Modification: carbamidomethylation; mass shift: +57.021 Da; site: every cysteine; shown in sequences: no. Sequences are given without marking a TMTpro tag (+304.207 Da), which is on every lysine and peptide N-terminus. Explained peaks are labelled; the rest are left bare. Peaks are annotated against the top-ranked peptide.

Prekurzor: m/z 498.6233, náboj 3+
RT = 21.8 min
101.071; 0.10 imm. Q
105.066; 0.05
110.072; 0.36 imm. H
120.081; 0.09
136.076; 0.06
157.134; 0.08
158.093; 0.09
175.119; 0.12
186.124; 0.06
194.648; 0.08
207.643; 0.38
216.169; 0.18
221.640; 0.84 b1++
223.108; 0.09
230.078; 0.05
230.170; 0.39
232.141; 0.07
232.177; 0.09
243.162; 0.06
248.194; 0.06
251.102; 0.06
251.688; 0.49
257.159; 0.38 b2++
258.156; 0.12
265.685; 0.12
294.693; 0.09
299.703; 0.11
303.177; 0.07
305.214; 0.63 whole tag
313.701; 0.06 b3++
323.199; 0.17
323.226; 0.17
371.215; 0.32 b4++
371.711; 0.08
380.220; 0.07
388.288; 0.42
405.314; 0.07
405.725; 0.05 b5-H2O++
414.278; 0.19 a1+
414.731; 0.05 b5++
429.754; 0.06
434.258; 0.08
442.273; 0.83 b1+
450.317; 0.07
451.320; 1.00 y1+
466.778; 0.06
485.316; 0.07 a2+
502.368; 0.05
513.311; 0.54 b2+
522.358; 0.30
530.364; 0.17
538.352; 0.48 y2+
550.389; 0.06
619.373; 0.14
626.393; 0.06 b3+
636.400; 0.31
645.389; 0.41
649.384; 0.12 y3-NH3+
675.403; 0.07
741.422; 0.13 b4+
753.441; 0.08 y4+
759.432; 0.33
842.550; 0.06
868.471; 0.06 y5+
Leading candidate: HALN(deam)SQSK, near certain
Precursor mass error: -0.9 ppm
Bond coverage: 7 of 7
Protein: Succinate--CoA ligase [ADP-forming] subunit alpha-1, mitochondrial (At5g08300, P68209)
Protein positions: 159-166

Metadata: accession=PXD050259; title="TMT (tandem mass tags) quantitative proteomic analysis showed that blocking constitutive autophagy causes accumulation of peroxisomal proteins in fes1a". In terms of species, the sample is from Arabidopsis thaliana. Sample details: material: seedlings; medium: MS solid medium. Proteolytic enzyme: trypsin. MS/MS on Q Exactive HF, fragmentation by HCD.